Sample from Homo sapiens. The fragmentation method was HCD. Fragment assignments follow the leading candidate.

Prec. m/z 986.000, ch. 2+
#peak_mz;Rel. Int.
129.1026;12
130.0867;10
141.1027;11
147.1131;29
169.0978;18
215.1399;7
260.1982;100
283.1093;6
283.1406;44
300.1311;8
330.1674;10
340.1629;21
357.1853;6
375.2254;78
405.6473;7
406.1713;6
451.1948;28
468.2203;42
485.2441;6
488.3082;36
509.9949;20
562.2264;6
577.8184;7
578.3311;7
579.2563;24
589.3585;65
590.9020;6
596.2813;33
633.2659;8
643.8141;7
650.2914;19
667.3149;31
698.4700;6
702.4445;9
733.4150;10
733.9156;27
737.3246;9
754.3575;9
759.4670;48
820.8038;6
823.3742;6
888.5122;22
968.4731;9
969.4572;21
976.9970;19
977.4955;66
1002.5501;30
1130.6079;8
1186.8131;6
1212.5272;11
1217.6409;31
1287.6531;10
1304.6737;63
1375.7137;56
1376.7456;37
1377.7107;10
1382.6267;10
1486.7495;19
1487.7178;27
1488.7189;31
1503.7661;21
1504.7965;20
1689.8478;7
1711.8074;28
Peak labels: y1 147.1131 | y2 260.1982 | y3 375.2254 | y4 488.3082 | y5 589.3585 | y6 702.4445 | y7 759.4670 | y8 888.5122 | y9 1002.5501 | y10 1130.6079 | y11 1217.6409 | y12 1304.6737 | y13 1375.7137 | y14 1503.7661 | b2 169.0978 | b3 283.1406 | b4 340.1629 | b5 468.2203 | b6 596.2813 | b7 667.3149 | b8 754.3575 | b12 1212.5272 | b14 1382.6267 | b17 1711.8074 | y1-H2O 129.1026 | y1-NH3 130.0867 | y12-NH3 1287.6531 | y14-NH3 1486.7495 | b5-NH3 451.1948 | b6-NH3 579.2563 | b7-NH3 650.2914 | b8-NH3 737.3246 | b9-H2O 823.3742 | a2 141.1027 | precursor-H2O(2+) 976.9970 | precursor-NH3(2+) 977.4955 | LT internal 215.1399 | NGQ internal 300.1311 | TID internal 330.1674
Top hit: PANGQQASSQNEGLTIDLK [99%]
Modifications: none; Chemical formula: C81H135N25O32; Calculated monoisotopic mass: 1969.9705 Da; Share of listed intensity explained: 78%; Bond coverage: 17 of 18; Species: Homo sapiens; Order not fixed by the main ion series: P1-A2